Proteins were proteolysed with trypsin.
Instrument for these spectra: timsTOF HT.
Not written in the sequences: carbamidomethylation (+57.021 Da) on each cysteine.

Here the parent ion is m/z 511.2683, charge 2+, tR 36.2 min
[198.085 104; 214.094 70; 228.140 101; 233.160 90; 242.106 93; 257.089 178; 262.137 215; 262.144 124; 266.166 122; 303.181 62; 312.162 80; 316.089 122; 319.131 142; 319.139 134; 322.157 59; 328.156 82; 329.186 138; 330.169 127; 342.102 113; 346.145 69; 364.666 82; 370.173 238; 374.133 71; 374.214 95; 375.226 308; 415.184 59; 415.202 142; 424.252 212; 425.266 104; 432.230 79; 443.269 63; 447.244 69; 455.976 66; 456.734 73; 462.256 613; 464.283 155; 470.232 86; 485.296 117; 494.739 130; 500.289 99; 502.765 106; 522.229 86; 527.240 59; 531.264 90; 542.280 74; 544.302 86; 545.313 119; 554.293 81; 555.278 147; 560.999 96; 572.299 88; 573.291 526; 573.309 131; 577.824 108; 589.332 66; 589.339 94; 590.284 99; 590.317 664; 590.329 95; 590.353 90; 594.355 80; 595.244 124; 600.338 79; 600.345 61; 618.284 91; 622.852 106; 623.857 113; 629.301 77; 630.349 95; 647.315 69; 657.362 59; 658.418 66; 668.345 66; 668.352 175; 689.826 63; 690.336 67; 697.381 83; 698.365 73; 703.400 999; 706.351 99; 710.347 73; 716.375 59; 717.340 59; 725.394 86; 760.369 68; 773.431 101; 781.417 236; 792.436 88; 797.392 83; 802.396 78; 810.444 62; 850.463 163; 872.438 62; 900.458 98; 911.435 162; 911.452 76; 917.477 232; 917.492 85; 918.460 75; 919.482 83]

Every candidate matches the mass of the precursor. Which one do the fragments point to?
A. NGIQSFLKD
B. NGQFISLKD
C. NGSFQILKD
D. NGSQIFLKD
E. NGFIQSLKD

Option E, NGFIQSLKD.

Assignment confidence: secure, 99%
Ion assignments: 262.14 = y2; 319.14 = b3; 375.23 = y3; 415.20 = b4-NH3; 432.23 = b4; 462.26 = y4; 502.77 = precursor-NH3++; 542.28 = b5-H2O; 572.30 = y5-H2O; 573.29 = y5-NH3; 590.32 = y5; 629.30 = b6-H2O; 647.32 = b6; 703.40 = y6; 850.46 = y7